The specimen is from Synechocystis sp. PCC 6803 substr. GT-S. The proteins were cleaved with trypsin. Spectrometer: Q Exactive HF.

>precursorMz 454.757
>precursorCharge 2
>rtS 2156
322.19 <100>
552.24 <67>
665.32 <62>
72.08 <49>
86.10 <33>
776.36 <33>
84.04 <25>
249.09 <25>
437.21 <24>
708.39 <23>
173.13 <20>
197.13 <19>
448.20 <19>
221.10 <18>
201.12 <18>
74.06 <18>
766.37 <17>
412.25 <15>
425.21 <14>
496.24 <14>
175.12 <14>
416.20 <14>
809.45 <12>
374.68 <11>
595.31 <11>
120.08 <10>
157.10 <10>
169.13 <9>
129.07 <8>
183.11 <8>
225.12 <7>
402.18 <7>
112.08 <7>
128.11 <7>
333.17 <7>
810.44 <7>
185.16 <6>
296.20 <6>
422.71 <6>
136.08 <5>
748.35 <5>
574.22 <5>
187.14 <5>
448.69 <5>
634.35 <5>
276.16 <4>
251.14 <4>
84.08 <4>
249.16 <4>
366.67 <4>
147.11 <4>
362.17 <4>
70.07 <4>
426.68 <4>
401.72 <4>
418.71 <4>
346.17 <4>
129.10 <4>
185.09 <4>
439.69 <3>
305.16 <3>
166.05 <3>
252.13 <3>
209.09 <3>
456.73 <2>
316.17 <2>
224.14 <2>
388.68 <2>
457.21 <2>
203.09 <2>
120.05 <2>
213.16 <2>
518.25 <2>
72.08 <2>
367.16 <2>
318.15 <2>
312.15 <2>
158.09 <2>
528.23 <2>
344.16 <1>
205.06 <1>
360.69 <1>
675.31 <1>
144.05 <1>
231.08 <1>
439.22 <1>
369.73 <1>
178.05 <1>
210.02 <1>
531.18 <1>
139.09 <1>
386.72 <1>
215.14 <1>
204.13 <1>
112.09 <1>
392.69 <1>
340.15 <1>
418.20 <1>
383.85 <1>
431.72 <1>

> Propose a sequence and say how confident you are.
VTLVGYEK, probability 99%

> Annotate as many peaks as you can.
147.11 (y1); 276.16 (y2); 439.22 (y3); 496.24 (y4); 595.31 (y5); 708.39 (y6); 809.45 (y7); 201.12 (b2); 129.10 (y1-H2O); 183.11 (b2-H2O); 296.20 (b3-H2O); 173.13 (a2); 72.08 (imm V); 74.06 (imm T); 84.04 (imm E-H2O); 84.08 (imm K-NH3); 86.10 (imm L/I); 136.08 (imm Y)

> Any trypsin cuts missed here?
No, none.

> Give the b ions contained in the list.
b2.

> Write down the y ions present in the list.
y1, y2, y3, y4, y5, y6 and y7.